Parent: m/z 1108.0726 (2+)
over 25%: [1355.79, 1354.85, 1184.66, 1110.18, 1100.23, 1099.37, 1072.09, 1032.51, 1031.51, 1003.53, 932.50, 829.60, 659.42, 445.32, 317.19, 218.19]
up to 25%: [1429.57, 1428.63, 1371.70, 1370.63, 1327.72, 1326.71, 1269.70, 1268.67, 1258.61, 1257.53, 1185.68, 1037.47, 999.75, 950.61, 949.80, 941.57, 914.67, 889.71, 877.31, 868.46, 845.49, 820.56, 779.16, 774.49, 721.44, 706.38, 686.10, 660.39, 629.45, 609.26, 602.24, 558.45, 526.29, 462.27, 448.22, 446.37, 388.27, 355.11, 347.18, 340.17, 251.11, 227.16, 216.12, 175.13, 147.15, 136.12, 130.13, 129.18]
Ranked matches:
- VSSGRDLNCVPEIADTLGAVAK | secure, 99%
Precursor mass error: -0.4 ppm
Share of listed intensity explained: 57%
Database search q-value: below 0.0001
Source protein: Protein arginine N-methyltransferase 5 (Prmt5, Q8CIG8)
Observed mass: 2214.131 Da
Fragment assignments: y1-H2O = 129.18; y1 = 147.15; y2 = 218.19; y3 = 317.19; y4 = 388.27; y5 = 445.32; y5+i = 446.37; y6 = 558.45; b6 = 602.24; b12^2 = 629.45; y7 = 659.42; y7+i = 660.39; b14^2 = 721.44; y8 = 774.49; b16^2 or b8 = 829.60; y9 = 845.49; b9 = 932.50; y10-NH3 = 941.57; b20^2 = 999.75; a10 = 1003.53; b10 = 1031.51; b10+i = 1032.51; parent-H2O^2 = 1099.37; y12 = 1184.66; y12+i = 1185.68; b12 = 1257.53; b12+i = 1258.61; b13 = 1370.63; b13+i = 1371.70

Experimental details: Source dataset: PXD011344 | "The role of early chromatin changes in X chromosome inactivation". Species of origin: Mus musculus. Recorded for this sample: strain: TX1072 female embryonic stem cell line or derived clone; material: embryonic stem cell nuclear extract; extract: anti-FLAG immunoprecipitation, on-bead digest. For digestion, trypsin was used. Fragmentation: HCD; instrument: Orbitrap Fusion. Fragment masses are of low resolution, good to about 0.5 m/z.